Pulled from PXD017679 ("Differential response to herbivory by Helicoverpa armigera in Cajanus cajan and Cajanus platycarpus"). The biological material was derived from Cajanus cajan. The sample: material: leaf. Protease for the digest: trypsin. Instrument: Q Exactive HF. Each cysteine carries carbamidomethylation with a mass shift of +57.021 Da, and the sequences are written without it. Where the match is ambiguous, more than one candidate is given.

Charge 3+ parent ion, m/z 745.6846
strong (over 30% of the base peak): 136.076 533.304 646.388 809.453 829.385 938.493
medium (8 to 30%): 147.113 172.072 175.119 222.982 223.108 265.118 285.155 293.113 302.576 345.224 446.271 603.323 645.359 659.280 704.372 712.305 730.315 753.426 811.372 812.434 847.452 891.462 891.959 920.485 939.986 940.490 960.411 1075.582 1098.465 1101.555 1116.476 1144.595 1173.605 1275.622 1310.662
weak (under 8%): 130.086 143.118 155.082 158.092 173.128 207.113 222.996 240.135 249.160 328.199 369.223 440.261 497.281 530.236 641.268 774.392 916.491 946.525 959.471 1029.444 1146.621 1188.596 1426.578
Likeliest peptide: EAGTHYAVMSSYEYLSTGLR
ID confidence: 0.99
Mods: none
Elemental formula: C98H147N25O33S
Theoretical neutral mass: 2234.0314 Da
Share of listed intensity explained: 58%
Bonds covered: 13 of 19
Protein: Ribulose bisphosphate carboxylase/oxygenase activase, chloroplastic (KK1_045173, A0A151QUI2)
Position in protein: 93-112
Neutral mass: 2234.032 Da
Peptide ends: one end was not made by the enzyme
Residues whose order the peaks leave open: E1-Y6, G18-L19
Peak annotations: 136.08 [Y immonium], 158.09 [y1-NH3], 175.12 [y1], 265.12 [int(YE-CO)], 293.11 [int(YE)], 328.20 [y3-NH3], 345.22 [y3], 446.27 [y4], 533.30 [y5], 641.27 [b6-H2O], 646.39 [y6], 659.28 [b6], 712.31 [b7-H2O], 730.32 [b7], 809.45 [y7], 811.37 [b8-H2O], 829.39 [b8], 920.49 [y8-H2O], 938.49 [y8], 1029.44 [b10-H2O], 1101.56 [y9], 1116.48 [b11-H2O], 1188.60 [y10], 1275.62 [y11]